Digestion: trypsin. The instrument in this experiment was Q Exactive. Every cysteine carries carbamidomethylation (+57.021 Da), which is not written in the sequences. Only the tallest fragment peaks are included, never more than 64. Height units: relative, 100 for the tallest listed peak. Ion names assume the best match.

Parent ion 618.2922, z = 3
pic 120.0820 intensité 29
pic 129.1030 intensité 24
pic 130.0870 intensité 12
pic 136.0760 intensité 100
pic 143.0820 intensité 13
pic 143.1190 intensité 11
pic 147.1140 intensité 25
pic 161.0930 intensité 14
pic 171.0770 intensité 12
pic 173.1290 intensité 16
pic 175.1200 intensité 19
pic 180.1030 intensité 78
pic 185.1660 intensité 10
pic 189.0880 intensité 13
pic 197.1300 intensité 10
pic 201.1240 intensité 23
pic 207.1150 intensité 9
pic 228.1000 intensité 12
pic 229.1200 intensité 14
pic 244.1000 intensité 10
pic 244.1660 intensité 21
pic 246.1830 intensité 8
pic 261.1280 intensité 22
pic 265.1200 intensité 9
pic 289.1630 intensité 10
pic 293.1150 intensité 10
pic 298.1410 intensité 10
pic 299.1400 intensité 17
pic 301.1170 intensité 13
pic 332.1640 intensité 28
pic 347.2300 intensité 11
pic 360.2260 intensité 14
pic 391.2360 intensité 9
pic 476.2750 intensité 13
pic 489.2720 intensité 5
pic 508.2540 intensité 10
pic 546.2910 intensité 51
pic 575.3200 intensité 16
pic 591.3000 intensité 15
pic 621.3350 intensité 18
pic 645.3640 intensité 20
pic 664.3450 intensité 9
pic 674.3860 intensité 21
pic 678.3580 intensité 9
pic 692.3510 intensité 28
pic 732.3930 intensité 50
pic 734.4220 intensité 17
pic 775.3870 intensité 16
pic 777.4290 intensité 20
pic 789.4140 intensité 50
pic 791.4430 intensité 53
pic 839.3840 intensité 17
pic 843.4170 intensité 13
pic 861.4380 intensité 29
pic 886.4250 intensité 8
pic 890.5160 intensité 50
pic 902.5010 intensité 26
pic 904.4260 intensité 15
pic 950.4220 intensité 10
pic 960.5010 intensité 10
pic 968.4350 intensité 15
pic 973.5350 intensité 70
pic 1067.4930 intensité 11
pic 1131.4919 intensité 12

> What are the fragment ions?
147.1140 y1, 347.2300 y3, 476.2750 y4, 591.3000 y5, 692.3510 y6, 839.3840 y7, 968.4350 y8, 1131.4919 y9, 189.0880 b2, 129.1030 y1-H2O, 130.0870 y1-NH3, 775.3870 y7-CH4SO, 904.4260 y8-CH4SO, 950.4220 y8-H2O, 1067.4930 y9-CH4SO, 171.0770 b2-H2O, 228.1000 b3-H2O, 161.0930 a2, 136.0760 Y immonium

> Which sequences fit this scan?
STGISLYYEM[Oxidation]TDESLK [secure]

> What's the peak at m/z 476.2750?
The signal at m/z 476.2750 corresponds to y4, namely the last 4 residues (ESLK), charge 1+.